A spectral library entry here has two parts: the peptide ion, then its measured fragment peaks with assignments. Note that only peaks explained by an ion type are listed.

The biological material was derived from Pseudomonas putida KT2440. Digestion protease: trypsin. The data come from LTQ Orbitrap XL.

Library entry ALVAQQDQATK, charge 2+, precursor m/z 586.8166
1) 86.10 [341] <immonium L/I>
2) 129.10 [76] <y1-H2O+>
3) 147.11 [90] <y1+>
4) 157.13 [652] <a2+>
5) 185.13 [1000] <b2+>
6) 284.20 [234] <b3+>
7) 562.28 [70] <y5+>
8) 690.34 [144] <y6+>
9) 801.37 [36] <y7-NH3+>
10) 818.40 [197] <y7+>
11) 889.44 [670] <y8+>
12) 988.51 [217] <y9+>
Confidence in the match: 0.99